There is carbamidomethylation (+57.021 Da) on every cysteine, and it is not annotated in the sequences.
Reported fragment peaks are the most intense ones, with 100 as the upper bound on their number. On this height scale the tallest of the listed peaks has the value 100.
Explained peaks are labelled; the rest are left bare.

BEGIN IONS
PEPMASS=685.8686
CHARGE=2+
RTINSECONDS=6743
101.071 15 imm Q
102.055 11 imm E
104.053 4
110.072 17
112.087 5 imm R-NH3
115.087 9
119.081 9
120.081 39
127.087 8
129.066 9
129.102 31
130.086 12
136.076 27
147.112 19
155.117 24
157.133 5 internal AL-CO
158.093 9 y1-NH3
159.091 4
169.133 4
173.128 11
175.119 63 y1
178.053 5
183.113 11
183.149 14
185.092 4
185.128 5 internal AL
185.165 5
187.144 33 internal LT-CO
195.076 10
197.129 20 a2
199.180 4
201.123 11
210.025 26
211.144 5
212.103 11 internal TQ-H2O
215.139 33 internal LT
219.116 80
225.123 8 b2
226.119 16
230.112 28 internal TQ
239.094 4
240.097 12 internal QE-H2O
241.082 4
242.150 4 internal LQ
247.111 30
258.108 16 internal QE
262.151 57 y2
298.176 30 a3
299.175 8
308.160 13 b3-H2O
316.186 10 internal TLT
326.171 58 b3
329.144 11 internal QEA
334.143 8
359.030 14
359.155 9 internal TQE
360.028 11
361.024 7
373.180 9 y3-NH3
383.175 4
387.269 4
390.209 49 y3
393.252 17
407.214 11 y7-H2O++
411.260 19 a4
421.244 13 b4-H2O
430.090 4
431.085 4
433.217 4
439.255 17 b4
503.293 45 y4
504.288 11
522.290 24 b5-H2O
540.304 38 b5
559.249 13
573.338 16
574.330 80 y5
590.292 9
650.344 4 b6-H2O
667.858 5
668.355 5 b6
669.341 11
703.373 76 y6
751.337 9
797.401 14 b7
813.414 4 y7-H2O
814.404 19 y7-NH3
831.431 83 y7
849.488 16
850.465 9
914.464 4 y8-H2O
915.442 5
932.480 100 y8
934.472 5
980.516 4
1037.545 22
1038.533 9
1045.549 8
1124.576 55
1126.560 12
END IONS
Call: (-17.03)-QLTLTQEALQSR, very strong, 99%
Molecular formula: C58H99N17O21
Monoisotopic mass: 1369.7201 Da
Precursor error: +1.8 ppm
Matched intensity: 59%
Cleavages seen: 10 of 11
From protein: Golgin subfamily A member 3 (GOLGA3, Q08378)
Position in protein: 725-736
Protein's organism: Homo sapiens

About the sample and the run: Taxon: Homo sapiens. Sample details: strain: primary erythroid progenitor (CFU-E) cells; material: whole cell lysate; clinical group: healthy donor; treatment: unstimulated, growth factor deprived; method: label-free LC-MS/MS, Q Exactive. Digested with trypsin. For these spectra the fragmentation method was HCD.